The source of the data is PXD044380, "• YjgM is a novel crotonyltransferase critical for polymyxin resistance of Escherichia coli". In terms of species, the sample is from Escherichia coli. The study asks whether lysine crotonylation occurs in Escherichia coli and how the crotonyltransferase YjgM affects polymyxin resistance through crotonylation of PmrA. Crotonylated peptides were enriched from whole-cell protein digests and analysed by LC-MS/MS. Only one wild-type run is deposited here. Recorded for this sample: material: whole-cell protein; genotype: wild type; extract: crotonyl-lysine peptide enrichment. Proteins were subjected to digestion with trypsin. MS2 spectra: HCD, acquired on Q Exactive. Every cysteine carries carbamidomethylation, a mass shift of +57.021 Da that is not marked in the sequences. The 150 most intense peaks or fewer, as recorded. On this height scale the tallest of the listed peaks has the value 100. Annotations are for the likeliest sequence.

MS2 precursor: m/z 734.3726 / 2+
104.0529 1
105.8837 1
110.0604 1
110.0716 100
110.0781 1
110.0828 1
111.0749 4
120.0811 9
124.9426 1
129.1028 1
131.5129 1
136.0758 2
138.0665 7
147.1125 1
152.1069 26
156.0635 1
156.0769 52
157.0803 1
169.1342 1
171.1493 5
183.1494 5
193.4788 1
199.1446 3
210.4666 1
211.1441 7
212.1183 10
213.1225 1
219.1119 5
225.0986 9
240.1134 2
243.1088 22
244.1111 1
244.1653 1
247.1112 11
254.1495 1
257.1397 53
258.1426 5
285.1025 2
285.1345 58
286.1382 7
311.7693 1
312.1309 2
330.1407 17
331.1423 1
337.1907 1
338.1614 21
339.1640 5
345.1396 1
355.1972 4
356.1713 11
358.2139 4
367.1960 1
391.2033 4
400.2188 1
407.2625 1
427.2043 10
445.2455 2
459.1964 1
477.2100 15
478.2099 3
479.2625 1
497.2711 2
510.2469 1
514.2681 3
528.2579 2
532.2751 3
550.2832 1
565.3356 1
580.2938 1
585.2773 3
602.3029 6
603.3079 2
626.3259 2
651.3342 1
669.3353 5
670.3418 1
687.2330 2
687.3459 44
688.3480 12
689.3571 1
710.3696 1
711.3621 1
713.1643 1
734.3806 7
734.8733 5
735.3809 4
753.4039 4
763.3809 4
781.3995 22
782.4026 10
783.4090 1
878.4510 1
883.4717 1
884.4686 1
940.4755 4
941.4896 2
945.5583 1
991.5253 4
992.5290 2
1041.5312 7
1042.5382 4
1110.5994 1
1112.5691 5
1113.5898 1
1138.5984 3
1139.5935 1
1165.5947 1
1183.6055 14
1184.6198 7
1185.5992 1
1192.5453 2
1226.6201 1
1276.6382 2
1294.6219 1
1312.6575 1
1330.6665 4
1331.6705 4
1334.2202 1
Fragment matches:
156.0769 → y1
243.1088 → y2
330.1407 → y3
477.2100 → y4
687.3459 → y6
883.4717 → y7
940.4755 → y8
1041.5312 → y9
1112.5691 → y10
1183.6055 → y11
1330.6665 → y12
285.1345 → b2
356.1713 → b3
427.2043 → b4
528.2579 → b5
585.2773 → b6
781.3995 → b7
391.2033 → b7^2
878.4510 → b8
991.5253 → b9
1138.5984 → b10
1312.6575 → b12
138.0665 → y1-18
225.0986 → y2-18
312.1309 → y3-18
459.1964 → y4-18
669.3353 → y6-18
1165.5947 → y11-18
338.1614 → b3-18
510.2469 → b5-18
763.3809 → b7-18
257.1397 → a2
753.4039 → a7
183.1494 → int. PL-28
211.1441 → int. PL
219.1119 → int. FA
254.1495 → int. GK[Crotonyl]
355.1972 → int. TGK[Crotonyl]
358.2139 → int. PLF
407.2625 → int. K[Crotonyl]PL
445.2455 → int. PLFS
532.2751 → int. PLFSS
110.0716 → imm H
120.0811 → imm F
111.0749 → imm H 13C
157.0803 → y1 13C
244.1111 → y2 13C
258.1426 → a2 13C
286.1382 → b2 13C
331.1423 → y3 13C
339.1640 → b3-18 13C
478.2099 → y4 13C
670.3418 → y6-18 13C
688.3480 → y6 13C
689.3571 → y6 13C2
782.4026 → b7 13C
783.4090 → b7 13C2
884.4686 → y7 13C
992.5290 → b9 13C
1042.5382 → y9 13C
1139.5935 → b10 13C
1331.6705 → y12 13C
Best hit: HFAATGK[Crotonyl]PLFSSH (90%)
Theoretical neutral mass: 1466.7306 Da
Backbone bonds with an ion: 12 of 12
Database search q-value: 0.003
Source protein: Fructose-bisphosphate aldolase class 2 (fbaA, P0AB72)
Residues: 130-142
Organism: Escherichia coli